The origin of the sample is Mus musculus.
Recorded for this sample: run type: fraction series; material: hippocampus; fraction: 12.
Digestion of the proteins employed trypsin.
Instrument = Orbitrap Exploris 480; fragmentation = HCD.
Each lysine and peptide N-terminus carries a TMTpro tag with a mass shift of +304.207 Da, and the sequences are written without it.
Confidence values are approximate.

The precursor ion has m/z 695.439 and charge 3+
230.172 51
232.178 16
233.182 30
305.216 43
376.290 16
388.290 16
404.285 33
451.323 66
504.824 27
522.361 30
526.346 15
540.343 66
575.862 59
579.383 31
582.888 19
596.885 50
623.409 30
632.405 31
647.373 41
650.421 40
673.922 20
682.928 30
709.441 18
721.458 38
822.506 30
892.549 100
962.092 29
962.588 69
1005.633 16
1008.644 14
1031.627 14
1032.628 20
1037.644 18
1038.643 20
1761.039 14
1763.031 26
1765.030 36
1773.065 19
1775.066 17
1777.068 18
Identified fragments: 305.216 (whole tag), 376.290 (a(1)), 404.285 (b(1)), 451.323 (y(1)), 522.361 (y(2)), 540.343 (b(4) 2+), 596.885 (b(5) 2+), 623.409 (y(3)), 647.373 (b(3)), 892.549 (y(6)), 1005.633 (y(7))
Rank 1: VQDKLPTATAK
Chance of being right: 99%
Mods: only the fixed ones
Formula: C75[13C]21H165N17[15N]6O26
Intensity explained: 38%
Backbone bonds with an ion: 7 of 10
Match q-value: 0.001
Protein match: A-type potassium channel modulatory protein DPP6 (Dpp6, Q9Z218)
Taxon: Mus musculus
Neutral mass: 2083.295 Da
Residues the ladder does not order: Q2-D3, P6-A8